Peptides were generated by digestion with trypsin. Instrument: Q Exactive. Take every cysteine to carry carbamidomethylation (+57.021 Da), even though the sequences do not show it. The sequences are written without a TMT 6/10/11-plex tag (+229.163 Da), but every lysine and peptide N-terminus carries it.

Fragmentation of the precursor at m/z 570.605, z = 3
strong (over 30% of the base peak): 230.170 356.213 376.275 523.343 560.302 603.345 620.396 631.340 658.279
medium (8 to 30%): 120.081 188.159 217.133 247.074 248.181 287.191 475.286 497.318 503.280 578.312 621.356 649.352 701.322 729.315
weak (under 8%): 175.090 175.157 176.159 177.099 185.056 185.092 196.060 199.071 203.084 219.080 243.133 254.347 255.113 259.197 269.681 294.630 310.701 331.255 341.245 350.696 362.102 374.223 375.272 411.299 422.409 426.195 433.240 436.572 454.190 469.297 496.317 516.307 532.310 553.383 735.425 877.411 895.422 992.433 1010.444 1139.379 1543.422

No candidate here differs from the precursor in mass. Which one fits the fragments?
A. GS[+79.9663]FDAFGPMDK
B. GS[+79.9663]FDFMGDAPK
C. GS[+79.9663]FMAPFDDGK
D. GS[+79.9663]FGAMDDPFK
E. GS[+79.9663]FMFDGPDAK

Answer: D

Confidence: 99%
Assignments: 120.08 = immonium F | 175.09 = int AM-CO | 203.08 = int AM | 219.08 = int MD-CO | 230.17 = intact tag | 247.07 = int MD | 259.20 = a1 | 287.19 = b1 | 310.70 = y3(2+) | 356.21 = b2-H3PO4 | 362.10 = int MDD | 376.28 = y1 | 426.20 = a2 | 454.19 = b2 | 503.28 = b3-H3PO4 | 523.34 = y2 | 560.30 = b4-H3PO4 | 620.40 = y3 | 631.34 = b5-H3PO4 | 658.28 = b4 | 701.32 = a5 | 729.32 = b5 | 735.43 = y4 | 877.41 = b7-H3PO4 | 992.43 = b8-H3PO4